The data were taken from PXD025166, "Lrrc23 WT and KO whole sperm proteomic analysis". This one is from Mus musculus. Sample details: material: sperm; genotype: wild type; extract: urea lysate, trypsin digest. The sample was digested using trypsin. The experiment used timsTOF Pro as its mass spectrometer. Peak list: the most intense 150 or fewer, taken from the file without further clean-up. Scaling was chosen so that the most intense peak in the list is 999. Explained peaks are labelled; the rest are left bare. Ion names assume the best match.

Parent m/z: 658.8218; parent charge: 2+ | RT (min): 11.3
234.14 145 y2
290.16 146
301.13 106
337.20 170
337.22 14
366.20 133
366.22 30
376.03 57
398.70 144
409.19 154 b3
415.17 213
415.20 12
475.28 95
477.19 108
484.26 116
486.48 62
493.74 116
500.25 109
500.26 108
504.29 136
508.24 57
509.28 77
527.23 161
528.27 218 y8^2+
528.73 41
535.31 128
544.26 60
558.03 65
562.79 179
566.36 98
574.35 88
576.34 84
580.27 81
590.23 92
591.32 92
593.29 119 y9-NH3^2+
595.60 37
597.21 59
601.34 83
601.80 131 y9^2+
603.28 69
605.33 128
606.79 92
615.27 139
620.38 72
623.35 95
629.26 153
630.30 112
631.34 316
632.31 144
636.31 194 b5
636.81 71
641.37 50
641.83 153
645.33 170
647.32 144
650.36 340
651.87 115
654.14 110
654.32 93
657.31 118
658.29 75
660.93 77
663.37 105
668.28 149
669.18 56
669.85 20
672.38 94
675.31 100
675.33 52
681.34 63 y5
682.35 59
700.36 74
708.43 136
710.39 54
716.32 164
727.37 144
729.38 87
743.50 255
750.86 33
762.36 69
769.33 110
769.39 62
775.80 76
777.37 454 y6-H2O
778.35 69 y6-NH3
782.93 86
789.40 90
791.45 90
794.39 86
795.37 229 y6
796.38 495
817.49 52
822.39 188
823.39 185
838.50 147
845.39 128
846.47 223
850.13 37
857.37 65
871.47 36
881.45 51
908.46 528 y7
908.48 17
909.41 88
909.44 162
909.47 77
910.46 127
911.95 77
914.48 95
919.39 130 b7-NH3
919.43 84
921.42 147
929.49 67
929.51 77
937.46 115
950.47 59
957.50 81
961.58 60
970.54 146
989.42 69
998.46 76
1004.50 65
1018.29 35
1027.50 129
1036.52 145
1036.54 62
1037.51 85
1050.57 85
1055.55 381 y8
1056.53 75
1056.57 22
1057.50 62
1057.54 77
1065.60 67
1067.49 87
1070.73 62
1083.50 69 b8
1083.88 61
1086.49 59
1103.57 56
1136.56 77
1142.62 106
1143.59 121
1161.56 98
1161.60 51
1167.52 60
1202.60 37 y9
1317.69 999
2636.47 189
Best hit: (cam)-GFFLNHYFSK (0.85)
Elemental formula: C65H85N15O15; Precursor error: -4.5 ppm; Explained intensity: 17%; Cleavages seen: 6 of 9; Observed mass: 1315.629 Da; Order taken from the database: H6-F8, S9-K10